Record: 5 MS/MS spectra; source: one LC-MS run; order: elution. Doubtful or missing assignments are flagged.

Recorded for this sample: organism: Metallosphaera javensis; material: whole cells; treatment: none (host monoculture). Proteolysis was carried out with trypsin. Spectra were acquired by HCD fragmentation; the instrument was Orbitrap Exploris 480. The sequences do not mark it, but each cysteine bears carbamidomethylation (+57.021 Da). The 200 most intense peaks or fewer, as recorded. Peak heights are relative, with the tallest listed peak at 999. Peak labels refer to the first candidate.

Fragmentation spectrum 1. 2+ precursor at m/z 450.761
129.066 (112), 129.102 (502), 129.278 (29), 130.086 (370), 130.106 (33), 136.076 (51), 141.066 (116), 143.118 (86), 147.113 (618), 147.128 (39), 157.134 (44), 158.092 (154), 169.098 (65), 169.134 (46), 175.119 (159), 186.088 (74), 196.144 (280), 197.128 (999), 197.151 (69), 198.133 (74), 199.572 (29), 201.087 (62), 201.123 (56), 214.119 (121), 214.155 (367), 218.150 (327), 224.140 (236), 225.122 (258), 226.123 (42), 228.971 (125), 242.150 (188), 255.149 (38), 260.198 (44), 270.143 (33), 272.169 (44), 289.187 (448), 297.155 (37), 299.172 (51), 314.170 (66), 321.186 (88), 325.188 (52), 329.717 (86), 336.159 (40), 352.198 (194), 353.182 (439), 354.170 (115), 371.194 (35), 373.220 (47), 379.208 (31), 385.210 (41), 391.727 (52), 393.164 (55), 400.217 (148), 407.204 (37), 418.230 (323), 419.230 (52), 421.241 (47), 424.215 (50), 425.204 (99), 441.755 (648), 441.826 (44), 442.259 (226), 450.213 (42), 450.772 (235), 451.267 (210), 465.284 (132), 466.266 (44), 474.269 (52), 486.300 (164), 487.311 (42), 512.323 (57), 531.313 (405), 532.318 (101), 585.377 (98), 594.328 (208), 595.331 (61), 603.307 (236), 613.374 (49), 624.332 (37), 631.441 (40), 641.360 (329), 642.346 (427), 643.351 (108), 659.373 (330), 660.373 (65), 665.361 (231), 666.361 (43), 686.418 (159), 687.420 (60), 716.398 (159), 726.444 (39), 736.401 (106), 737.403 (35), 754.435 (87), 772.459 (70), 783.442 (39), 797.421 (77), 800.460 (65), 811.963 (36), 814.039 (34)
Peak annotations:
129.102  y1-18
130.086  y1-17
130.106  y1-18 13C
147.113  y1
201.087  internal-EA
201.123  y2-17
214.155  a2
218.150  y2
224.140  b2-18
225.122  b2-17
226.123  b2-17 13C
242.150  b2
289.187  y3
314.170  internal-LEA
321.186  y6-18^2
352.198  b3-18
353.182  b3-17
371.194  internal-QLE
385.210  internal-LEAA
400.217  y4-18
418.230  y4
419.230  y4 13C
441.755  precursor-18^2
442.259  precursor-18^2 13C
465.284  b4-18
466.266  b4-17
531.313  y5
532.318  y5 13C
594.328  b5-18
595.331  b5-18 13C
641.360  y6-18
642.346  y6-17
643.351  y6-17 13C
659.373  y6
660.373  y6 13C
665.361  b6-18
666.361  b6-18 13C
736.401  b7-18
737.403  b7-18 13C
772.459  y7
Rank 1: QLQLEAAK (prob. 99%)
PTMs: none
Chemical formula: C39H69N11O13
Theoretical neutral mass: 899.5076 Da
Bonds covered: 7 of 7
Probable second peptide in the scan: NAIEEAVR, charge 2, m/z 451.24; its peaks: y1 175.119, b2 186.088, b3 299.172, y4 474.269, y5 603.307, y6 716.398

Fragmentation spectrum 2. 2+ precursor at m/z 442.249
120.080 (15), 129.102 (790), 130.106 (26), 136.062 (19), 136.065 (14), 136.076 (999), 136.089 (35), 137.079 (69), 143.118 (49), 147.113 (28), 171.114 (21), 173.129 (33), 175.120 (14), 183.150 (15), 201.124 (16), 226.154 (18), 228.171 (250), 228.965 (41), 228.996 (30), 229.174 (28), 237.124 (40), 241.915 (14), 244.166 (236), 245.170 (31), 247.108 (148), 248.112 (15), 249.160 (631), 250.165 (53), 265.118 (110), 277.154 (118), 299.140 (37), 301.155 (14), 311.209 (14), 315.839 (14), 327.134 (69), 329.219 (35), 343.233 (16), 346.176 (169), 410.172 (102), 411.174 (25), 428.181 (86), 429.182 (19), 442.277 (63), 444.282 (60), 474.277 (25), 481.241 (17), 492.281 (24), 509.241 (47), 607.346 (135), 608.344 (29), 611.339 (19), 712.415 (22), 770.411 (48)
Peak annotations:
136.076  Imm-Y
137.079  Imm-Y 13C
173.129  internal-TV-28
201.124  internal-TV
226.154  y2-18
228.171  internal-VK
229.174  internal-VK 13C
237.124  internal-YT-28
244.166  y2
245.170  y2 13C
247.108  internal-YT-18
248.112  internal-YT-18 13C
249.160  a2
250.165  a2 13C
265.118  internal-YT
277.154  b2
299.140  internal-YY-28
311.209  internal-TVK-18
327.134  internal-YY
329.219  internal-TVK
343.233  y3
410.172  internal-YYT-18
411.174  internal-YYT-18 13C
428.181  internal-YYT
429.182  internal-YYT 13C
444.282  y4
492.281  internal-YTVK
607.346  y5
608.344  y5 13C
770.411  y6
Rank 1: LYYTVKP (prob. 90%)
PTMs: none
Chemical formula: C44H66N8O11
Theoretical neutral mass: 882.4851 Da
Bonds covered: 5 of 6

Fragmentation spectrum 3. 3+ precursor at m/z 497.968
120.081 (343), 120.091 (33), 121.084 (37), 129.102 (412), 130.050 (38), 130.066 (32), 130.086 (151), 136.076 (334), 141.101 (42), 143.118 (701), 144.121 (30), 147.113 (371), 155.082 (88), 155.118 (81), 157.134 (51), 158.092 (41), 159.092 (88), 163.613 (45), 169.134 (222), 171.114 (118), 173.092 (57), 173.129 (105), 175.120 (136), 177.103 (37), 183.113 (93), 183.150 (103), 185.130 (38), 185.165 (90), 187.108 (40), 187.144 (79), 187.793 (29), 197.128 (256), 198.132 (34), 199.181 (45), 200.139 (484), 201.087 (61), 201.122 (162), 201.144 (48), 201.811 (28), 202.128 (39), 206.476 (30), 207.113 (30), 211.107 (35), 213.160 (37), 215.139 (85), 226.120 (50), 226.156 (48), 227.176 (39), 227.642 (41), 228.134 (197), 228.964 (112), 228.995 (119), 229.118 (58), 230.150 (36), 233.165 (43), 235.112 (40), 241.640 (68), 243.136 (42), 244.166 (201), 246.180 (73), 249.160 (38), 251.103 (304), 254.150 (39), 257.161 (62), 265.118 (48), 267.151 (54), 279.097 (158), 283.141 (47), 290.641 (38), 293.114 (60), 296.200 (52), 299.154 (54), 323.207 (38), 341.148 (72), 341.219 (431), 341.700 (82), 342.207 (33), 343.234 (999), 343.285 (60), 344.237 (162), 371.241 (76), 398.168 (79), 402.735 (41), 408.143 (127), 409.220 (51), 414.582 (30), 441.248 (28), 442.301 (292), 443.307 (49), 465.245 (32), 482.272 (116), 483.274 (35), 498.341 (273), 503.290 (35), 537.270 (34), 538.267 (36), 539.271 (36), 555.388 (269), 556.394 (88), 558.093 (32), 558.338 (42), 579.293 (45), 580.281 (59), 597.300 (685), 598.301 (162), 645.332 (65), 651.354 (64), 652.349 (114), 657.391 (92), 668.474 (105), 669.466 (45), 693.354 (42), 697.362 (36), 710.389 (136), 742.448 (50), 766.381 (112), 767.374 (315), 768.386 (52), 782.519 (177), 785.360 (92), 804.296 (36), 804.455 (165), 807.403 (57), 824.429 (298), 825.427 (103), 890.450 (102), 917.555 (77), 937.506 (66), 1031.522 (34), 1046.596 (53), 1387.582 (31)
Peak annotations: -
Rank 1: unidentified

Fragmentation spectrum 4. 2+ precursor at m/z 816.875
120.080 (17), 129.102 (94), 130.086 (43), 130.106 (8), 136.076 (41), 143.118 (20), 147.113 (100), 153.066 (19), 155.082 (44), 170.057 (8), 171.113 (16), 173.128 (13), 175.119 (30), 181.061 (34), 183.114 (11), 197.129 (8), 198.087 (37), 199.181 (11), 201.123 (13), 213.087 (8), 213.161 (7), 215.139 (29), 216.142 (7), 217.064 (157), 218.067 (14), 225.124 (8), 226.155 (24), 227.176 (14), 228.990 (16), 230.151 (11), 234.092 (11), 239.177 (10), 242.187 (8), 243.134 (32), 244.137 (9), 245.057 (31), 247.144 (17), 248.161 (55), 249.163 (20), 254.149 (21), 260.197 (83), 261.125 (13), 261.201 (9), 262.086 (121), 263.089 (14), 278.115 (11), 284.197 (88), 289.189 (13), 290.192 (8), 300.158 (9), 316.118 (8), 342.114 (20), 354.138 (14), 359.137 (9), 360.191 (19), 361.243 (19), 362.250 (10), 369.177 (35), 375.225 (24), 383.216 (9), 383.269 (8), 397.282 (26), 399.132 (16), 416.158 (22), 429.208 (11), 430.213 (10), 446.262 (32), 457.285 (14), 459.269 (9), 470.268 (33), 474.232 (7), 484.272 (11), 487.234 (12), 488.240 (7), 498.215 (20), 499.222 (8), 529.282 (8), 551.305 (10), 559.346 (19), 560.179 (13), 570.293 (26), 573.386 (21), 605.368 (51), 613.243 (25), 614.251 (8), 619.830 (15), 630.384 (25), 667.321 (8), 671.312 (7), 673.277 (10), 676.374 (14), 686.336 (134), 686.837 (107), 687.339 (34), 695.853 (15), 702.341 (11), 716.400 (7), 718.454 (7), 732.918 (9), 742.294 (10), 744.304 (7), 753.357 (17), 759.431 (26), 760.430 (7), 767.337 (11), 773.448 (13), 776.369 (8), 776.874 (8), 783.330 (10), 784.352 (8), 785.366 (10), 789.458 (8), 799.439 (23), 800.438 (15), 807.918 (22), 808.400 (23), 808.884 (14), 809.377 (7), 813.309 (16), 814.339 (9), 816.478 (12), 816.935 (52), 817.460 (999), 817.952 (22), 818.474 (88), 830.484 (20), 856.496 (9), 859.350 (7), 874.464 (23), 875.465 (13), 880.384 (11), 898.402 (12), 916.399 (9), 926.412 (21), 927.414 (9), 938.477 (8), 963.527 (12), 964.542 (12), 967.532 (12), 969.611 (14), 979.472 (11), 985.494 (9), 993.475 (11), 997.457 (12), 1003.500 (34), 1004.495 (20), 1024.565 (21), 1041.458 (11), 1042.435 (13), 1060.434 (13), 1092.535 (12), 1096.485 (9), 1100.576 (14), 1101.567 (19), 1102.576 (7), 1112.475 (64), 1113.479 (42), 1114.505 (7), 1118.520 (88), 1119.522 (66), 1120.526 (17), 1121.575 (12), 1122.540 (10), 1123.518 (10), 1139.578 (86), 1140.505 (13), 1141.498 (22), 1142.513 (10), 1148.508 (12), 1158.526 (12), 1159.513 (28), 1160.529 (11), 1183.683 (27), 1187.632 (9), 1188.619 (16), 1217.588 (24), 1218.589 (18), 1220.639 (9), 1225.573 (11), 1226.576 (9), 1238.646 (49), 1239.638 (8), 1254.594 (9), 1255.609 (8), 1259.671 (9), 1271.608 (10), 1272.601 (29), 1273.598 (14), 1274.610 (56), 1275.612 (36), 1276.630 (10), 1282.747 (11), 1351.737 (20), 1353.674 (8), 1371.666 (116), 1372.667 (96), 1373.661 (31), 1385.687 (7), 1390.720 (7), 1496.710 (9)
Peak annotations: -
Rank 1: no confident match

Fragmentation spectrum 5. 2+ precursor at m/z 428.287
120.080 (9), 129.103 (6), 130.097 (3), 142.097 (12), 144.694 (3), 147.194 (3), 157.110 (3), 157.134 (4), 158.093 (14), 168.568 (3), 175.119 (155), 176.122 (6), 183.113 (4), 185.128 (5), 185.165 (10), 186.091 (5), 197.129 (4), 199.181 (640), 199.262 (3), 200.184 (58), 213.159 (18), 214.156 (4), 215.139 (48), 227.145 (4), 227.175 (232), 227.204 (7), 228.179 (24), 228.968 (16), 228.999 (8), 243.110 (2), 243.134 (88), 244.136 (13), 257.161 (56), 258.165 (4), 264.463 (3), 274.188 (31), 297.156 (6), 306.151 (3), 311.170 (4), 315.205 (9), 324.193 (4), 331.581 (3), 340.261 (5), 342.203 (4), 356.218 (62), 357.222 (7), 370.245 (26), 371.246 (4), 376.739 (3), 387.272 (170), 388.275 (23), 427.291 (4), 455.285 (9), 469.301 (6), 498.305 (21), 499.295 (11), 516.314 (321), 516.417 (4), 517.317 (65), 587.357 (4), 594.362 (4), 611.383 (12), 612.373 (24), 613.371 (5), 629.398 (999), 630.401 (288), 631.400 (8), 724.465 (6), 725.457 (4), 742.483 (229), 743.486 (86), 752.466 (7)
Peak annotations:
157.110  y1-18
158.093  y1-17
175.119  y1
176.122  y1 13C
185.165  internal-IV-28
199.181  a2
200.184  a2 13C
213.159  internal-IV
215.139  internal-LE-28
227.175  b2
228.179  b2 13C
243.134  internal-LE
244.136  internal-LE 13C
257.161  y2-17
258.165  y2-17 13C
274.188  y2
315.205  y5^2
324.193  internal-EIV-18
340.261  b3
342.203  internal-EIV
356.218  internal-LLE
357.222  internal-LLE 13C
370.245  y3-17
371.246  y3-17 13C
387.272  y3
388.275  y3 13C
455.285  internal-LEIV
469.301  b4
498.305  y4-18
516.314  y4
517.317  y4 13C
611.383  y5-18
612.373  y5-17
613.371  y5-17 13C
629.398  y5
630.401  y5 13C
631.400  y5 13C2
724.465  y6-18
725.457  y6-17
742.483  y6
743.486  y6 13C
Rank 1: LLLEIVR (prob. 98%)
PTMs: none
Chemical formula: C40H74N10O10
Theoretical neutral mass: 854.5589 Da
Bonds covered: 6 of 6